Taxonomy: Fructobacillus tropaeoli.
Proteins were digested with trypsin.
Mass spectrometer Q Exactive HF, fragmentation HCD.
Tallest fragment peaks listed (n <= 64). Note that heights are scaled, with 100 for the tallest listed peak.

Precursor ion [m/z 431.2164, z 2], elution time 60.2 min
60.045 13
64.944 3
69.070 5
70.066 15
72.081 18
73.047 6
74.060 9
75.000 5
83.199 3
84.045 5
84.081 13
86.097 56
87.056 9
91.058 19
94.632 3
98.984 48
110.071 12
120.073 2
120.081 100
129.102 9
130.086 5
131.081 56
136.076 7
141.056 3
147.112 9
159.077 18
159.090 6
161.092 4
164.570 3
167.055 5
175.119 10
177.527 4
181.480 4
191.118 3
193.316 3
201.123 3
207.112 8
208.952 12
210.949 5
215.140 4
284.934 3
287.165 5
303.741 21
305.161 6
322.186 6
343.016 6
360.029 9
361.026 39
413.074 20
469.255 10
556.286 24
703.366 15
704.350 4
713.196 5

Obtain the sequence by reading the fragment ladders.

At charge 2+, a precursor m/z of 431.2164 gives a neutral mass of 860.418 Da.

y ions read from the C-terminal end; the starting point is water plus a proton (19.018):
y1 175.119: +156.101 = R
y2 322.186: +147.067 = F
y3 469.255: +147.069 = F
y4 556.286: +87.031 = S
y5 703.366: +147.080 = F
From the end of the y ladder to the whole peptide (MH+): 158.06 = a gap that could be A + S, or G + T

Putting the steps together: [158.06 Da]FSFFR. This is not a full sequence.

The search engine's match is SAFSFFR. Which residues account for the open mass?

SA weighs 158.069, for the gap of 158.06.
Calculated mass 860.418 Da; observed 860.418 Da.

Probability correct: 0.95
Fragment assignments:
imm(F) 120.08
a2 131.08
y4 556.29
b2 159.08
y5 703.37
a1 60.05
y1 175.12
y3 469.26
y2-NH3 305.16
y2 322.19